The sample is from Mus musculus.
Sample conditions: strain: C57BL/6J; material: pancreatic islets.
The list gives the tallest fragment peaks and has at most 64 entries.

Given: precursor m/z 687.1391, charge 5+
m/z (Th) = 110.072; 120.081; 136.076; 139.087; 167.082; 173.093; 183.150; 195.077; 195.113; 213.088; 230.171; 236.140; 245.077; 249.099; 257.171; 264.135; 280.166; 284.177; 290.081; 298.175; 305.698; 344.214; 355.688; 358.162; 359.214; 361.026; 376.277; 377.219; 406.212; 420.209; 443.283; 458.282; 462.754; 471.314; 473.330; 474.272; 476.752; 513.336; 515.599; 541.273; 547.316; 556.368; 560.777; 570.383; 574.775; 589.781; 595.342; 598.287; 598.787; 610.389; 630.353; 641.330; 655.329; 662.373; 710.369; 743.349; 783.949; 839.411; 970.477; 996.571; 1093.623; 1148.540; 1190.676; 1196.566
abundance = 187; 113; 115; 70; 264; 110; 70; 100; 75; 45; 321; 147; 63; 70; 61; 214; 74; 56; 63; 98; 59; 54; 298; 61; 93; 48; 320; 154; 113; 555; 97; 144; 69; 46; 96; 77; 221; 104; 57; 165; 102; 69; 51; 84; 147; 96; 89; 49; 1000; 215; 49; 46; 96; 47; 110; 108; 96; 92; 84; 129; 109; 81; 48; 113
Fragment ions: 376.28 (y1), 513.34 (y2), 257.17 (y2 2+), 610.39 (y3), 305.70 (y3 2+), 996.57 (y7), 1093.62 (y8), 547.32 (y8 2+), 1190.68 (y9), 359.21 (b1), 458.28 (b2), 595.34 (b3), 298.18 (b3 2+), 710.37 (b4), 355.69 (b4 2+), 839.41 (b5), 420.21 (b5 2+), 476.75 (b6 2+), 541.27 (b7 2+), 1196.57 (b8), 598.79 (b8 2+), 655.33 (b9 2+), 630.35 (y10-H3PO4 2+), 783.95 (y13-H3PO4 2+), 589.78 (b8-H2O 2+), 195.11 (internal-PP), 245.08 (internal-DE), 358.16 (internal-DEL), 110.07 (imm(H)), 230.17 (intact tag)
Interpretation: [TMT6plex]-EVHDELEDLPS[Phospho]PPPPLS[Phospho]PPPTTSPHK[TMT6plex] (high)
Precursor error: +2.5 ppm | Bonds covered: 15 of 25 | Protein: Gephyrin (Gphn, Q8BUV3) | Taxon: Mus musculus